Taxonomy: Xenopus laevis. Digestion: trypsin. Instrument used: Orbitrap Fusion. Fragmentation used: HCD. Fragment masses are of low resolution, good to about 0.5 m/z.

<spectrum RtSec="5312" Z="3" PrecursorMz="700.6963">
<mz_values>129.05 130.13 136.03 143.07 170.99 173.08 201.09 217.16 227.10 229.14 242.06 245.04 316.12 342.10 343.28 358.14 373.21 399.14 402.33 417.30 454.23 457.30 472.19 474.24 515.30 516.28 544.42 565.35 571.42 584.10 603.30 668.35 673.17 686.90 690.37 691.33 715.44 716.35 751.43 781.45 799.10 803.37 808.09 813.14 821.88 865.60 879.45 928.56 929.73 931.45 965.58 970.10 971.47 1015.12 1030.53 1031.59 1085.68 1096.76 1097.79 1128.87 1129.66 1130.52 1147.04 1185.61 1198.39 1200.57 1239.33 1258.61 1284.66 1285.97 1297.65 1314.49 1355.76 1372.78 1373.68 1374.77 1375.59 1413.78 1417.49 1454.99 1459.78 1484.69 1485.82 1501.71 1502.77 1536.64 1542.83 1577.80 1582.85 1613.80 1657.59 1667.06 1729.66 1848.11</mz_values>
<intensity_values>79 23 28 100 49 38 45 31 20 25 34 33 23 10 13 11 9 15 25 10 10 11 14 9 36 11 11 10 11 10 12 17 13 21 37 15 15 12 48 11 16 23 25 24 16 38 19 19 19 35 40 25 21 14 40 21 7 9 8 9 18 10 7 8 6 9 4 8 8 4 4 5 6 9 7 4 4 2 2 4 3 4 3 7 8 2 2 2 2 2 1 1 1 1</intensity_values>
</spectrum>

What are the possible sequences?
GLAEDIENEVVQISWNRK
Posterior probability: 99%
Also possible: none

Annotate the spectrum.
[(143.07, "a2+"), (129.05, "y1-H2O+"), (170.99, "b2+"), (751.43, "y12++"), (1030.53, "y8+"), (965.58, "y16++"), (865.60, "y14++"), (690.37, "y5+"), (931.45, "y7+"), (242.06, "b3+"), (402.33, "y6++"), (808.09, "y13++"), (803.37, "y6+"), (1031.59, "y8+ iso1"), (971.47, "b9+"), (686.90, "y11++"), (1129.66, "y9+"), (799.10, "y13-H2O++"), (691.33, "y5+ iso1"), (399.14, "y3-H2O+"), (603.30, "y4+"), (417.30, "y3+"), (565.35, "y9++"), (1130.52, "y9+ iso1"), (1372.78, "y11+"), (1258.61, "y10+"), (1373.68, "y11+ iso1"), (1501.71, "y12+"), (1297.65, "b12+"), (1484.69, "y12-NH3+"), (1485.82, "y12-NH3+ iso1")]

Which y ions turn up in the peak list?
y3, y4, y5, y6, y7, y8, y9, y10, y11, y12, y13, y14 and y16.

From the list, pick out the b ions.
b2, b3, b9 and b12.